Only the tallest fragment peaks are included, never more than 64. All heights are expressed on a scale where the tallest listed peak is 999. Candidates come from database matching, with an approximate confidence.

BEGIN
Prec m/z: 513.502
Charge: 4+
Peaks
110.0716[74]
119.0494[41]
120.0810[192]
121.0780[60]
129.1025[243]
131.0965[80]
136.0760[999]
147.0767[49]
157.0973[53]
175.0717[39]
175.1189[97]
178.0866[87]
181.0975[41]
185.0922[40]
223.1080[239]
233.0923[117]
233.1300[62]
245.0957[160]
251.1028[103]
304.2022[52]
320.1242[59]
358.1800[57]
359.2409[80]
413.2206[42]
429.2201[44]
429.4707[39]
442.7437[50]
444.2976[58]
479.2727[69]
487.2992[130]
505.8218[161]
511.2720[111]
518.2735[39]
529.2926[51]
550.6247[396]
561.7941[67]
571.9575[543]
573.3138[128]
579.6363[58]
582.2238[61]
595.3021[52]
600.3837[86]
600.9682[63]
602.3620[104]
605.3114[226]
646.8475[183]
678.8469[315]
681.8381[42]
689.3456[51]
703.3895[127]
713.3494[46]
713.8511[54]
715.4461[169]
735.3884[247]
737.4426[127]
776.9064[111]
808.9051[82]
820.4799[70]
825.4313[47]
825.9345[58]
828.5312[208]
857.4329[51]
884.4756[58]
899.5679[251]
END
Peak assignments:
175.1189  y1 +R
359.2409  y3 +AL
487.2992  y4 +Q
600.3837  y5 +L
737.4426  y6 +H
884.4756  y7 +M[+15.9949]
442.7437  y7^2+
511.2720  y8^2+ +H
561.7941  y9^2+ +T
605.3114  y10^2+ +S
678.8469  y11^2+ +F
735.3884  y12^2+ +I
808.9051  y13^2+ +M[+15.9949]
857.4329  y14^2+ +P
571.9575  y14^3+
429.2201  y14^4+
600.9682  y15^3+ +S
251.1028  b2 +YS
582.2238  b5 +SPM[+15.9949]
820.4799  y7-CH4SO
479.2727  y8-CH4SO^2+
573.3138  y10-CH4SO^2+
646.8475  y11-CH4SO^2+
703.3895  y12-CH4SO^2+
776.9064  y13-CH4SO^2+
825.4313  y14-CH4SO^2+
233.0923  b2-H2O
320.1242  b3-H2O
223.1080  a2
147.0767  int. SS-CO
157.0973  int. SP-CO
175.0717  int. SS
185.0922  int. SP
245.0957  int. PM[+15.9949]
358.1800  int. PM[+15.9949]I
110.0716  Imm-H
120.0810  Imm-F
136.0760  Imm-Y
429.4707  y14^4+ isotope
825.9345  y14-CH4SO^2+ isotope
Peptide: YSSPM[+15.9949]IFSTHM[+15.9949]HLQALR, probability 0.99
Calculated mass: 2049.9765 Da
Explained intensity: 69%
Cleavages seen: 14 of 16
Species: Arabidopsis thaliana
Neutral mass: 2049.979 Da
Order taken from the database: Y1-S2, A15-L16

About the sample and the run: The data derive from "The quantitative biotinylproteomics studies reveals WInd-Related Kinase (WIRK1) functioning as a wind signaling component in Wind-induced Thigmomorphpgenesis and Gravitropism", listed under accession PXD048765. Sample: Arabidopsis thaliana. Conditions of this sample: material: aerial parts; treatment: wind 4 m/s for 5 min; genotype: MKK2-TurboID transgenic. Instrument: Orbitrap Fusion Lumos.